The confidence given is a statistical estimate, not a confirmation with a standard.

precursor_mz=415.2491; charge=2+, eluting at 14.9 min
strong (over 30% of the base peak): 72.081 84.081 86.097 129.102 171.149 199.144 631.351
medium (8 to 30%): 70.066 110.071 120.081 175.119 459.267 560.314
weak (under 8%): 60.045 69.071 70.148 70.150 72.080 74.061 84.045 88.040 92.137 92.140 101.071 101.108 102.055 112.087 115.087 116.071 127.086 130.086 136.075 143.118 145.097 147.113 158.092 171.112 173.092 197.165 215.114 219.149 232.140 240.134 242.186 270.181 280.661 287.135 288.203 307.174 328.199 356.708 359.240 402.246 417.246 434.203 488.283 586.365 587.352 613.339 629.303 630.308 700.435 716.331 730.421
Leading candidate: VVATGGLGR
Reliability: 99%
Lower-ranked matches: -
Elemental formula: C35H64N12O11
Precursor mass error: +2.3 ppm
Matched intensity: 70%
Cleavages seen: 7 of 8
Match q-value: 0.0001
Species: Roseburia intestinalis
Order not fixed by the main ion series: G6-L7
Ions assigned: 72.081 immonium V, 74.061 immonium T, 86.097 immonium L/I, 112.087 immonium R-NH3, 143.118 internal-VA-CO, 145.097 internal-AT-CO, 158.092 y1-NH3, 171.112 internal-VA, 171.149 a2, 173.092 internal-AT, 175.119 y1, 199.144 b2, 215.114 y2-NH3, 232.140 y2, 242.186 a3, 270.181 b3, 280.661 y6++, 287.135 internal-ATGG, 307.174 y7-H2O++, 328.199 y3-NH3, 356.708 y8-H2O++, 402.246 y4, 459.267 y5, 560.314 y6, 613.339 y7-H2O, 631.351 y7, 730.421 y8
Probable second peptide in the scan: KLVEIAR/2 at m/z 414.77, with 359.240 y3, 488.283 y4, 587.352 y5, 700.435 y6

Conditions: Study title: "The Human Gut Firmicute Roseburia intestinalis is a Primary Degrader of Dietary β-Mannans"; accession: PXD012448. The sample material stems from Roseburia intestinalis L1-82. The study asks how the gut Firmicute Roseburia intestinalis degrades dietary β-mannans. Cultures grown on YCFA with glucose or acetylated galactoglucomannan (AcGGM) as sole carbon source were compared by label-free proteomics of gel-fractionated proteins. The sample: strain: L1-82; genome: PRJNA30005; medium: YCFA with 0.5% glucose; time: mid-exponential phase. Protein digestion was performed with trypsin. The fragmentation method was HCD, and the measurements were made on Q Exactive.